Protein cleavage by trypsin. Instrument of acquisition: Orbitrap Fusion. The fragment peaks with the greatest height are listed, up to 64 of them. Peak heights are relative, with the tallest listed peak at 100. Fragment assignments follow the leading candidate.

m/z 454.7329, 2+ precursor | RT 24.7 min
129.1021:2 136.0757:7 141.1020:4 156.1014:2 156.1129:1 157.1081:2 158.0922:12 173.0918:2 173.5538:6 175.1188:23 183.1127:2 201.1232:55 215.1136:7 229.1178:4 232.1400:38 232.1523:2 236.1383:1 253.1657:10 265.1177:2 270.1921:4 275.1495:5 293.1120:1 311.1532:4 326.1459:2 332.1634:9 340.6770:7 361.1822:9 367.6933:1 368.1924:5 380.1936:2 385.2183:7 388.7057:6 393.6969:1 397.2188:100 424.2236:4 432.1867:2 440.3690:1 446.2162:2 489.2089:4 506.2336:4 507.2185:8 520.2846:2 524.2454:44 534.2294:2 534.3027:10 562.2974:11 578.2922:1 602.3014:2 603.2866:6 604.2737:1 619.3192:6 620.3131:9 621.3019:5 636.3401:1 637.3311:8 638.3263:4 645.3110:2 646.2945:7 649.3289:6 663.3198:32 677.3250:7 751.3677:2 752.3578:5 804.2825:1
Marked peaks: imm(Y) = 136.0757 | y_1-H2O = 157.1081 | y_1-NH3 = 158.0922 | y_1 = 175.1188 | a_2 = 201.1232 | b_2 = 229.1178 | y_5(2+) = 340.6770 | y_3 = 361.1822 | b_3-NH3 = 368.1924 | b_3 = 385.2183 | parent-NH3(2+) = 446.2162 | y_4-H2O = 506.2336 | y_4-NH3 = 507.2185 | y_4 = 524.2454
Sequence: IDRYDAR (confidence 35%) or LDRYDAR (confidence 35%) or IDRYADR (confidence 10%) or DIRYDAR (confidence 5%)
Observed mass: 907.451 Da